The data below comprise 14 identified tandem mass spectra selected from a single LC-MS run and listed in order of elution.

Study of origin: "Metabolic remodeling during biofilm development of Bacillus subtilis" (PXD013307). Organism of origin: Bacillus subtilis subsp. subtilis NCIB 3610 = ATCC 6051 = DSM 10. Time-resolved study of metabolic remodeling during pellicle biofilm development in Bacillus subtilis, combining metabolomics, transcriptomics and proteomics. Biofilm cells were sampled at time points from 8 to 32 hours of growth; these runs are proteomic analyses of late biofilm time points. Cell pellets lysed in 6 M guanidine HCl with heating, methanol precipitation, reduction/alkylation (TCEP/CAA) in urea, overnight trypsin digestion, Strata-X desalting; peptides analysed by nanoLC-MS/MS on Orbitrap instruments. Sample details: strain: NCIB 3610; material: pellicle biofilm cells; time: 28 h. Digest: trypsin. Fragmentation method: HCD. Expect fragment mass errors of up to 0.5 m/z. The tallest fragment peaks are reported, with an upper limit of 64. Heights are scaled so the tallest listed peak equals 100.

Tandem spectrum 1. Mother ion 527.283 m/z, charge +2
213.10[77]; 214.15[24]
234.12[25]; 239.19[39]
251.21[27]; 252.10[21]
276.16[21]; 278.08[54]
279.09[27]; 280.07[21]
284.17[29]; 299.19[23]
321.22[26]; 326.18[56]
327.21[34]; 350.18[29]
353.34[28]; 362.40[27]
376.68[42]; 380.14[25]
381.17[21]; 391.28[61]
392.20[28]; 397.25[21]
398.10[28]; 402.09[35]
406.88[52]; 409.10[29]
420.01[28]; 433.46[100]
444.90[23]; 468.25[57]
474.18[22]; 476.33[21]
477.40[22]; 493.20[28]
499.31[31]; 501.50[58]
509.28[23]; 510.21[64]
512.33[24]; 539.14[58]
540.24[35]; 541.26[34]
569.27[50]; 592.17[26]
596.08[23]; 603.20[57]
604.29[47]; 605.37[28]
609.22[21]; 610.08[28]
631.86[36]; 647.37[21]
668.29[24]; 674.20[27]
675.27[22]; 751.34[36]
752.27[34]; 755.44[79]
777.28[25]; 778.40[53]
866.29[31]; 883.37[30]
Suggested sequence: GIQSVTFSSK (confidence 99%)
Modified residues: none
Bonds covered: 7 of 9
Organism: Bacillus subtilis
Assigned peaks: [(234.12, "y2"), (321.22, "y3"), (468.25, "y4"), (569.27, "y5"), (668.29, "y6"), (755.44, "y7"), (883.37, "y8"), (299.19, "b3")]

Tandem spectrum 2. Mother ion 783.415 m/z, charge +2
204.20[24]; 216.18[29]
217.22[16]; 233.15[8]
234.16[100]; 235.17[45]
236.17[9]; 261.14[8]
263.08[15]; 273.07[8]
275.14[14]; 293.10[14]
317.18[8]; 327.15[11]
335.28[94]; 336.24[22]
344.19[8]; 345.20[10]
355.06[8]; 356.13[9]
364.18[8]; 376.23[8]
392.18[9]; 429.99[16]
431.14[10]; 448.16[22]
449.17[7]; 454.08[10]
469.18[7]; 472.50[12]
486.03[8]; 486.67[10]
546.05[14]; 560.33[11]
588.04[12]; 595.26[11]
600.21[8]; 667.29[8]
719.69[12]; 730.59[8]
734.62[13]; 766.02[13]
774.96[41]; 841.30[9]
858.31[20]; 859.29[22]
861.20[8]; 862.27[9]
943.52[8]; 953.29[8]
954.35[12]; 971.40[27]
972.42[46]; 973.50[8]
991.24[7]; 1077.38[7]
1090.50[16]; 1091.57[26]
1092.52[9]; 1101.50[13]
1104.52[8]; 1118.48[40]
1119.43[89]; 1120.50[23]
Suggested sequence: ESGVAREELFITSK (confidence 99%)
Modified residues: none
Bonds covered: 6 of 13
Organism: Bacillus subtilis
Assigned peaks: [(234.16, "y2"), (335.28, "y3"), (448.16, "y4"), (595.26, "y5"), (600.21, "b6"), (858.31, "b8"), (971.40, "b9"), (1118.48, "b10"), (317.18, "y3-H2O"), (1104.52, "y9-H2O"), (355.06, "b4-H2O"), (841.30, "b8-NH3"), (953.29, "b9-H2O"), (954.35, "b9-NH3"), (1101.50, "b10-NH3"), (345.20, "a4"), (449.17, "y4 M+1")]

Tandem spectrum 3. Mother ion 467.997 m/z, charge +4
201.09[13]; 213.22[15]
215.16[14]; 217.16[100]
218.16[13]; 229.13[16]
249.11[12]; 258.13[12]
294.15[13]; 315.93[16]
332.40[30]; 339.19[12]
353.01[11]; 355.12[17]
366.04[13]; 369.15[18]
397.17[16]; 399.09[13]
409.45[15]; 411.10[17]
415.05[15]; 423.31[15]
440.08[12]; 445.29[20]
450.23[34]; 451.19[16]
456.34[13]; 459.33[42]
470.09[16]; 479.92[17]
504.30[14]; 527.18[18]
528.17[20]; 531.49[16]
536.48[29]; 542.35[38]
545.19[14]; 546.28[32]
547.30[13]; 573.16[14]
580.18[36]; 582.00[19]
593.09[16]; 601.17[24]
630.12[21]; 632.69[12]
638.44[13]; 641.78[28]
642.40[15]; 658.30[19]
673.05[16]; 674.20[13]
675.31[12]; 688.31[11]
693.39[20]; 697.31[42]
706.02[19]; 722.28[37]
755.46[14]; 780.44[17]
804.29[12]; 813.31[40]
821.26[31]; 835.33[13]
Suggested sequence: MIDVQHIDHSFTIGKK (confidence 99%)
Modified residues: none
Bonds covered: 9 of 15
Organism: Bacillus subtilis
Assigned peaks: [(445.29, "y4"), (546.28, "y5"), (693.39, "y6"), (780.44, "y7"), (459.33, "y8^2+"), (641.78, "y11^2+"), (706.02, "y12^2+"), (755.46, "y13^2+"), (813.31, "y14^2+"), (542.35, "y14^3+"), (545.19, "b9^2+"), (258.13, "y2-NH3"), (217.16, "a2"), (547.30, "y5 M+1")]

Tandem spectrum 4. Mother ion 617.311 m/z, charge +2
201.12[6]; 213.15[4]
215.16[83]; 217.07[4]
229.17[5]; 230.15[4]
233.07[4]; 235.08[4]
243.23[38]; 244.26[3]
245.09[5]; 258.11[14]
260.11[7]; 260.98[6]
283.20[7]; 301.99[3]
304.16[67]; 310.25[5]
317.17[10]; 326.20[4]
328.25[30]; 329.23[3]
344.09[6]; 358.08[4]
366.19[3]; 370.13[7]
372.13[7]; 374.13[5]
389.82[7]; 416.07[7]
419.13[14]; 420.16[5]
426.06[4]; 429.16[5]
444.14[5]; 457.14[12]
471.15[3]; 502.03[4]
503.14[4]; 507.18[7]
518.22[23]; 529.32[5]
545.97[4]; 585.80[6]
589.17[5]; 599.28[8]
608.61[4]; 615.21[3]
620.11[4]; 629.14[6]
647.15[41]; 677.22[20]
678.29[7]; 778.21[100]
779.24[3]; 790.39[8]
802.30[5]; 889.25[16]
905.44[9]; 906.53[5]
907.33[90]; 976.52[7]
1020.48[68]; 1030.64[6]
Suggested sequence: AGEADIGLSC(+57.02)LK (confidence 90%)
Modified residues: carbamidomethylation on C10
Bonds covered: 7 of 11
Organism: Bacillus subtilis
Assigned peaks: [(260.11, "y2"), (420.16, "y3"), (507.18, "y4"), (677.22, "y6"), (790.39, "y7"), (905.44, "y8"), (976.52, "y9"), (258.11, "b3"), (444.14, "b5"), (426.06, "b5-H2O"), (416.07, "a5"), (678.29, "y6 M+1"), (906.53, "y8 M+1")]

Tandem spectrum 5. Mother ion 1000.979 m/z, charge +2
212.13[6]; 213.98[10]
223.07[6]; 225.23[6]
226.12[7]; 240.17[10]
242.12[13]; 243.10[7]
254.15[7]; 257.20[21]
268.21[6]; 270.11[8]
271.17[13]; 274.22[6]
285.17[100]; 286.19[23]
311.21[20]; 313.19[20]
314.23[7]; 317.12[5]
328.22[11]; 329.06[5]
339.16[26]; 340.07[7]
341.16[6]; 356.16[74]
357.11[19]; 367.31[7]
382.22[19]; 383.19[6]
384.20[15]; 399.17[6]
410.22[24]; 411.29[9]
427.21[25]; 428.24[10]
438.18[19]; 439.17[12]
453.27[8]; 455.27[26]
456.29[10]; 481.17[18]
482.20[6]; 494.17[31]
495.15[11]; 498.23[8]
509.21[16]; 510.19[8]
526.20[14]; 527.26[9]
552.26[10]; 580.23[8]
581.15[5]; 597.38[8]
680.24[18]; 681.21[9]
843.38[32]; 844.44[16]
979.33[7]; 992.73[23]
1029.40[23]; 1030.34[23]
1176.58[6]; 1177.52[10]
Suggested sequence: ANVAVAAGNGFGEYGEGYVR (confidence 99%)
Modified residues: none
Bonds covered: 11 of 19
Organism: Bacillus subtilis
Assigned peaks: [(274.22, "y2"), (494.17, "y4"), (680.24, "y6"), (843.38, "y7"), (1029.40, "y9"), (1176.58, "y10"), (285.17, "b3"), (356.16, "b4"), (455.27, "b5"), (526.20, "b6"), (597.38, "b7"), (268.21, "b3-NH3"), (339.16, "b4-NH3"), (438.18, "b5-NH3"), (509.21, "b6-NH3"), (580.23, "b7-NH3"), (328.22, "a4"), (427.21, "a5"), (498.23, "a6"), (257.20, "a3 or y2-NH3"), (357.11, "b4 M+1"), (456.29, "b5 M+1"), (495.15, "y4 M+1"), (681.21, "y6 M+1"), (844.44, "y7 M+1")]

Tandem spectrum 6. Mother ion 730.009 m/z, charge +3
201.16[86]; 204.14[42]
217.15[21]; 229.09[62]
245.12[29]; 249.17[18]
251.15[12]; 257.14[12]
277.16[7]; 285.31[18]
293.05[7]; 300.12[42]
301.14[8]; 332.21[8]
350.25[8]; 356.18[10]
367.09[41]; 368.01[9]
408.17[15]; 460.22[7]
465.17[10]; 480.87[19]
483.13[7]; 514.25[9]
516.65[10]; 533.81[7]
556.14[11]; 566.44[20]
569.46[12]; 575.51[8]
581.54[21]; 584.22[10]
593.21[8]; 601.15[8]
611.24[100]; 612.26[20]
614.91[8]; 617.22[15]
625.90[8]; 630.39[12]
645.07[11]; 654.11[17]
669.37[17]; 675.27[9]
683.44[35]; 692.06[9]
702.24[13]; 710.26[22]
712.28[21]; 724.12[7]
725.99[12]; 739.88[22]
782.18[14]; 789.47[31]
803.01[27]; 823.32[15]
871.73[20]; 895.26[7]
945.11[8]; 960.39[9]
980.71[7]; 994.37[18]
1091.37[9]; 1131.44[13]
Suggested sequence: DIAFHSMC(+57.02)EHHLVPFYGK (confidence 99%)
Modified residues: carbamidomethylation on C8
Bonds covered: 12 of 17
Organism: Bacillus subtilis
Assigned peaks: [(204.14, "y2"), (367.09, "y3"), (514.25, "y4"), (611.24, "y5"), (710.26, "y6"), (823.32, "y7"), (960.39, "y8"), (480.87, "y8^2+"), (803.01, "y13^2+"), (581.54, "y14^3+"), (945.11, "y15^2+"), (630.39, "y15^3+"), (980.71, "y16^2+"), (229.09, "b2"), (300.12, "b3"), (584.22, "b5"), (293.05, "b5^2+"), (1091.37, "b9"), (614.91, "b10^2+"), (683.44, "b11^2+"), (739.88, "b12^2+"), (789.47, "b13^2+"), (593.21, "y5-H2O"), (201.16, "a2"), (724.12, "p-H2O^3+"), (368.01, "y3 M+1"), (612.26, "y5 M+1")]

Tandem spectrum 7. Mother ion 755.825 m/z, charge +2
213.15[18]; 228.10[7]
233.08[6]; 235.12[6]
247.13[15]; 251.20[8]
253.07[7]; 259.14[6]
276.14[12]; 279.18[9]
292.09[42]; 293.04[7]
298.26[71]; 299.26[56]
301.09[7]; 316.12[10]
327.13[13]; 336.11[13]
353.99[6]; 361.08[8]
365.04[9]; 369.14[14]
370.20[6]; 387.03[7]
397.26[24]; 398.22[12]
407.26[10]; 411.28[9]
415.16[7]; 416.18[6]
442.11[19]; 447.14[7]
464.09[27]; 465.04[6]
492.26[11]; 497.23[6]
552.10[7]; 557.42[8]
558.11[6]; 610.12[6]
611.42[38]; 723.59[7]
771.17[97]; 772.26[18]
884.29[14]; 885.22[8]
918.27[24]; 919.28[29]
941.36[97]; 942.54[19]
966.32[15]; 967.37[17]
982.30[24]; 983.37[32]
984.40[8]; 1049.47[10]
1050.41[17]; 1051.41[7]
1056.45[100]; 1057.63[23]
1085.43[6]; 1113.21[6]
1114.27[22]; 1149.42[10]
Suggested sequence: GAYYDGIC(+57.02)FGMTR (confidence 99%)
Modified residues: carbamidomethylation on C8
Bonds covered: 9 of 12
Organism: Bacillus subtilis
Assigned peaks: [(276.14, "y2"), (407.26, "y3"), (464.09, "y4"), (611.42, "y5"), (771.17, "y6"), (884.29, "y7"), (941.36, "y8"), (1056.45, "y9"), (292.09, "b3"), (259.14, "y2-NH3"), (447.14, "y4-NH3"), (552.10, "b5-H2O"), (465.04, "y4 M+1"), (772.26, "y6 M+1"), (885.22, "y7 M+1"), (942.54, "y8 M+1"), (1057.63, "y9 M+1")]

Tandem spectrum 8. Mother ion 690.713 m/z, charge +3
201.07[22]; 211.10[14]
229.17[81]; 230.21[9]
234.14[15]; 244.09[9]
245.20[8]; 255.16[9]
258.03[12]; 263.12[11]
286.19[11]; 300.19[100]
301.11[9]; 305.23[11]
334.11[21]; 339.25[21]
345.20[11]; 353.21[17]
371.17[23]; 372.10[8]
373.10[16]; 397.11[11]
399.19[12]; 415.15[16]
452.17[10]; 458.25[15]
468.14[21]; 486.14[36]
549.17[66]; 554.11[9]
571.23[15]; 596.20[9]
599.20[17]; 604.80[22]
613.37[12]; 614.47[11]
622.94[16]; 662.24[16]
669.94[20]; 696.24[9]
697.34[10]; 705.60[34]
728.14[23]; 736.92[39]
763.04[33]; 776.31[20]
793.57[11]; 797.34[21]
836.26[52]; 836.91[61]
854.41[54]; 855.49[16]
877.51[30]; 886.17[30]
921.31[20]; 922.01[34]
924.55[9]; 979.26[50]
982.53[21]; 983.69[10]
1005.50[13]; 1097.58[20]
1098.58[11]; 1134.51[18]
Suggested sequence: IDAVFDALQDKGPEIIVAR (confidence 99%)
Modified residues: none
Bonds covered: 15 of 18
Organism: Bacillus subtilis
Assigned peaks: [(345.20, "y3"), (458.25, "y4"), (571.23, "y5"), (286.19, "y5^2+"), (797.34, "y7"), (854.41, "y8"), (982.53, "y9"), (1097.58, "y10"), (549.17, "y10^2+"), (613.37, "y11^2+"), (669.94, "y12^2+"), (705.60, "y13^2+"), (763.04, "y14^2+"), (836.91, "y15^2+"), (886.17, "y16^2+"), (921.31, "y17^2+"), (979.26, "y18^2+"), (229.17, "b2"), (300.19, "b3"), (399.19, "b4"), (211.10, "b2-H2O"), (201.07, "a2"), (855.49, "y8 M+1"), (983.69, "y9 M+1"), (1098.58, "y10 M+1")]

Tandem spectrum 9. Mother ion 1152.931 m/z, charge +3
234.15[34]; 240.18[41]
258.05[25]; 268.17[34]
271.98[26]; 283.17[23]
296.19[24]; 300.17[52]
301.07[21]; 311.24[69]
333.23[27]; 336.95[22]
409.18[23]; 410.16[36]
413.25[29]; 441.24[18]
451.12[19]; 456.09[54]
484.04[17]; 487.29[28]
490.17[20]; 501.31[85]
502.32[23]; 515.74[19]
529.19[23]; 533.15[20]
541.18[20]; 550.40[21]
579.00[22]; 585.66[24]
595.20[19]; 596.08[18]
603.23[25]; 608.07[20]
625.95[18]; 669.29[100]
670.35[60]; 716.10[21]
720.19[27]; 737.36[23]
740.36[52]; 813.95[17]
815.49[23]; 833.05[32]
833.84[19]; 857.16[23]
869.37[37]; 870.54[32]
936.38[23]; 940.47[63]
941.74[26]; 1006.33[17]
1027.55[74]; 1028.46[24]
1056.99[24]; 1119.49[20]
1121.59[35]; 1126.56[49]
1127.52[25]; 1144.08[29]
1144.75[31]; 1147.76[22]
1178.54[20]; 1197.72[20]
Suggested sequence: IWLSGYLSAQSVSAQEAAGTPAAAVSAEAPAPAVSK (confidence 90%)
Modified residues: none
Bonds covered: 14 of 35
Organism: Bacillus subtilis
Assigned peaks: [(234.15, "y2"), (333.23, "y3"), (501.31, "y5"), (669.29, "y7"), (740.36, "y8"), (869.37, "y9"), (940.47, "y10"), (1027.55, "y11"), (1126.56, "y12"), (1197.72, "y13"), (300.17, "b2"), (413.25, "b3"), (720.19, "b6"), (1119.49, "b10"), (815.49, "b7-H2O"), (1121.59, "b23-H2O^2+"), (1178.54, "a11"), (502.32, "y5 M+1"), (1028.46, "y11 M+1"), (1127.52, "y12 M+1")]

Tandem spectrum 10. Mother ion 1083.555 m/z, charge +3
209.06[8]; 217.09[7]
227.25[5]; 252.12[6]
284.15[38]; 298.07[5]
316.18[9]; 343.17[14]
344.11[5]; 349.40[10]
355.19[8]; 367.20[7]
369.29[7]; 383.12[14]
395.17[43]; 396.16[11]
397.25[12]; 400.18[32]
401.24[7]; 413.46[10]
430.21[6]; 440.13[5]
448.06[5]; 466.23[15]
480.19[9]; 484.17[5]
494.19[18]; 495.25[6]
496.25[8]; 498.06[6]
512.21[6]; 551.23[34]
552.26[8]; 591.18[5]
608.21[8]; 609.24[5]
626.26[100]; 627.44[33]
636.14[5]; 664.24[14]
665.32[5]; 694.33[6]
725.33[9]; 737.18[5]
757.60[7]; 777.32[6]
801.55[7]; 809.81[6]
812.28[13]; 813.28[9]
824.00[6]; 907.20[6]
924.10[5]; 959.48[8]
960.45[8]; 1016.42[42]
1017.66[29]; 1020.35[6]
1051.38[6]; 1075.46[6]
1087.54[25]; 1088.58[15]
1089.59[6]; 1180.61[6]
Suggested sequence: EPADVGLLETHQQLSEVSDLAGFSVPEGPVK (confidence 90%)
Modified residues: none
Bonds covered: 11 of 30
Organism: Bacillus subtilis
Assigned peaks: [(343.17, "y3"), (400.18, "y4"), (626.26, "y6"), (725.33, "y7"), (812.28, "y8"), (959.48, "y9"), (480.19, "y9^2+"), (1016.42, "y10"), (1087.54, "y11"), (298.07, "b3"), (809.81, "b15^2+"), (924.10, "b17^2+"), (383.12, "y4-NH3"), (608.21, "y6-H2O"), (209.06, "b2-H2O"), (395.17, "b4-H2O"), (494.19, "b5-H2O"), (551.23, "b6-H2O"), (664.24, "b7-H2O"), (777.32, "b8-H2O"), (484.17, "a5"), (396.16, "b4-H2O M+1"), (401.24, "y4 M+1"), (495.25, "b5-H2O M+1"), (552.26, "b6-H2O M+1"), (627.44, "y6 M+1"), (665.32, "b7-H2O M+1"), (813.28, "y8 M+1"), (1088.58, "y11 M+1")]

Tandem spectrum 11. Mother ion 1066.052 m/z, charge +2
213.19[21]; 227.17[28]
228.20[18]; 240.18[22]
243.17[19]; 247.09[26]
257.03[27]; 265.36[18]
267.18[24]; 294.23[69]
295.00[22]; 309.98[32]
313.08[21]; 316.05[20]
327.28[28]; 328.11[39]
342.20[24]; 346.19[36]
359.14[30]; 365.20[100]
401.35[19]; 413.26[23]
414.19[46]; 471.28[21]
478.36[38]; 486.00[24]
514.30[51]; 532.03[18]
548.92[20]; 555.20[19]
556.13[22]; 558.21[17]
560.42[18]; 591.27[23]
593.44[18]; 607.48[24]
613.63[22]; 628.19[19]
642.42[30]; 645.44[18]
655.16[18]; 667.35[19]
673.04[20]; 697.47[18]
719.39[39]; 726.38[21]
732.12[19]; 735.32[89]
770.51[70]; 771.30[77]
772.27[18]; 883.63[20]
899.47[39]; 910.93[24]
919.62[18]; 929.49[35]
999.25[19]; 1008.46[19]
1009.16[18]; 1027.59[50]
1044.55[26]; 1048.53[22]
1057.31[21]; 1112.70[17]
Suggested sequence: DREINAAEQWAQGALIAFK (confidence 99%)
Modified residues: none
Bonds covered: 10 of 18
Organism: Bacillus subtilis
Assigned peaks: [(294.23, "y2"), (365.20, "y3"), (478.36, "y4"), (719.39, "y7"), (401.35, "b3"), (514.30, "b4"), (770.51, "b7"), (899.47, "b8"), (1027.59, "b9"), (607.48, "b10^2+"), (645.44, "y6-NH3"), (1057.31, "p-H2O^2+")]

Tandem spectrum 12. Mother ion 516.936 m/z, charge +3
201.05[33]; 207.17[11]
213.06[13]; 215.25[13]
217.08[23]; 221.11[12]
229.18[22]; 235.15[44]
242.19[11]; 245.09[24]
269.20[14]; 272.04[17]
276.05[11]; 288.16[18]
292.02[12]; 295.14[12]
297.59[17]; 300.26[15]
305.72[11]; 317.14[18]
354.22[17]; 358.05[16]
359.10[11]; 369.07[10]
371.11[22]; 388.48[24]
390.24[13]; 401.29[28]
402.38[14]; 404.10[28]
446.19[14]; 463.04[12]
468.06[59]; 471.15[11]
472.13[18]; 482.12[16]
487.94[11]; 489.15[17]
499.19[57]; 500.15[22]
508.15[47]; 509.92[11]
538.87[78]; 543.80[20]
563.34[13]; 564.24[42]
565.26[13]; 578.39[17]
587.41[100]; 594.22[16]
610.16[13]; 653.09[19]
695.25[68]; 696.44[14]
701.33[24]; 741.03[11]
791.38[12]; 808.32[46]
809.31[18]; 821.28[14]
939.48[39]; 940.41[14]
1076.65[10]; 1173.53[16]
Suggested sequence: FPMPHMLMYLLR (confidence 99%)
Modified residues: none
Bonds covered: 10 of 11
Organism: Bacillus subtilis
Assigned peaks: [(288.16, "y2"), (401.29, "y3"), (201.05, "y3^2+"), (564.24, "y4"), (695.25, "y5"), (808.32, "y6"), (939.48, "y7"), (1076.65, "y8"), (538.87, "y8^2+"), (1173.53, "y9"), (587.41, "y9^2+"), (653.09, "y10^2+"), (701.33, "y11^2+"), (468.06, "y11^3+"), (245.09, "b2"), (610.16, "b5"), (305.72, "b5^2+"), (371.11, "b6^2+"), (791.38, "y6-NH3"), (217.08, "a2"), (565.26, "y4 M+1"), (696.44, "y5 M+1"), (809.31, "y6 M+1"), (940.41, "y7 M+1")]

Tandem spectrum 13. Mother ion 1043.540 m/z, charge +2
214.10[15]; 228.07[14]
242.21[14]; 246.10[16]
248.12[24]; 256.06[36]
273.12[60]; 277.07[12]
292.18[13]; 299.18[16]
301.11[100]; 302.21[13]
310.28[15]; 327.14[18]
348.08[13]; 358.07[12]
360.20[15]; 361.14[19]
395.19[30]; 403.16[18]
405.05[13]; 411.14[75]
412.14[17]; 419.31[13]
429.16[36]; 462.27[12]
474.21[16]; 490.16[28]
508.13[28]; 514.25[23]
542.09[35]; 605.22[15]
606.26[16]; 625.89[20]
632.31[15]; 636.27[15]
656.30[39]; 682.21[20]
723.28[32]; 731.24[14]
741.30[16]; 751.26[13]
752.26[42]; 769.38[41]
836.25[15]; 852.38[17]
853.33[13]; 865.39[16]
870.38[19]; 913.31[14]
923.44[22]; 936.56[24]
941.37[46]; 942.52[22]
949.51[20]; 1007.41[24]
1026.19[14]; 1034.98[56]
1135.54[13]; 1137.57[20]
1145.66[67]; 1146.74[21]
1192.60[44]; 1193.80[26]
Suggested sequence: IAAAFEQYGQAAIFDMIVK (confidence 99%)
Modified residues: none
Bonds covered: 13 of 18
Organism: Bacillus subtilis
Assigned peaks: [(246.10, "y2"), (490.16, "y4"), (605.22, "y5"), (752.26, "y6"), (865.39, "y7"), (936.56, "y8"), (1007.41, "y9"), (1135.54, "y10"), (1192.60, "y11"), (256.06, "b3"), (327.14, "b4"), (474.21, "b5"), (731.24, "b7"), (299.18, "a4"), (228.07, "a3 or y2-H2O")]

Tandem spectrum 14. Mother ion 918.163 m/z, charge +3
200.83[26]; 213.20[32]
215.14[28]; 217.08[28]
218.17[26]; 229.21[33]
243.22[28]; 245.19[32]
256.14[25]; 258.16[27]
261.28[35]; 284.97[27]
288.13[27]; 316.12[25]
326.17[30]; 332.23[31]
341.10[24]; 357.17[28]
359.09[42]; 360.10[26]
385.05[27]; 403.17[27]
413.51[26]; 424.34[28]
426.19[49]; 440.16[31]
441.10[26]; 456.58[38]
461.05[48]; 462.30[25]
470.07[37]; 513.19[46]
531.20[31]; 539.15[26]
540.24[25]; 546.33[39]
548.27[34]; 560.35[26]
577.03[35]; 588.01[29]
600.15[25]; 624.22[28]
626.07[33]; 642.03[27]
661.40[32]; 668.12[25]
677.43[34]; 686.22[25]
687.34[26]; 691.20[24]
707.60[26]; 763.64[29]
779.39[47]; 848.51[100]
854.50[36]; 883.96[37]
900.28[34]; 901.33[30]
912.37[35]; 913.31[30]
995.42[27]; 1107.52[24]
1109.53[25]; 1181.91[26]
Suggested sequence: IYRLPLGVISSISPFNFPMNLSMR (confidence 90%)
Modified residues: none
Bonds covered: 6 of 23
Organism: Bacillus subtilis
Assigned peaks: [(848.51, "y7"), (995.42, "y8"), (1109.53, "y9"), (677.43, "y11^2+"), (217.08, "b3^2+"), (546.33, "b4"), (288.13, "y2-H2O")]